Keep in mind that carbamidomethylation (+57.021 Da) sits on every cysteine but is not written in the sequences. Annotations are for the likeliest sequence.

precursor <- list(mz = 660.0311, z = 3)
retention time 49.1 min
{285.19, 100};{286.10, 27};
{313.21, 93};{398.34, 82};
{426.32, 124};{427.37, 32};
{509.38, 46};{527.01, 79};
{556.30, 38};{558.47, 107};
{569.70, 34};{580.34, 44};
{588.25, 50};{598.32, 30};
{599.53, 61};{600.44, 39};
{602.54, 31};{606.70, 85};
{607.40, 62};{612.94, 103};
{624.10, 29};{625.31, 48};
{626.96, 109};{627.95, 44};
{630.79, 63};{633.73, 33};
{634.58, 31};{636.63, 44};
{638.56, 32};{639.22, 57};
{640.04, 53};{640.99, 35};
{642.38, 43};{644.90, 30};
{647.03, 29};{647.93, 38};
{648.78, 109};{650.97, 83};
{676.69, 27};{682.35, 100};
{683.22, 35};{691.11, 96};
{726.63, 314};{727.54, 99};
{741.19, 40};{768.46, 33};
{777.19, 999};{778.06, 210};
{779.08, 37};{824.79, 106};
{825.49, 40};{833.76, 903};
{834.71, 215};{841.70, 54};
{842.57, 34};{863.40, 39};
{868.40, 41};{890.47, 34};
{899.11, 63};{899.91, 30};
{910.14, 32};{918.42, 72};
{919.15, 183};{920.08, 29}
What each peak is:
y6: 599.53
y11++: 558.47
y12++: 626.96
y13++: 691.11
y14++: 726.63
y15++: 777.19
y16++: 833.76
y18+++: 612.94
b4: 313.21
b5: 426.32
b7: 598.32
b9: 863.40
a4: 285.19
a5: 398.34
b5 13C: 427.37
Likeliest peptide: AAGLLTAQHPGQSFGANIPK [high, 99%]
Mods: none
Formula: C88H140N26O26
Matched intensity: 53%
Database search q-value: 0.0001
Residues the ladder does not order: G3-L4, P10-F14, G15-K20

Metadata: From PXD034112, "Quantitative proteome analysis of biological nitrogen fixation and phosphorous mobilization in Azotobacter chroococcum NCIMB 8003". Proteolysis was carried out with trypsin. Spectra were acquired by CID fragmentation; the instrument was Orbitrap Fusion. Fragments were measured at unit resolution, so match them within 0.5 m/z.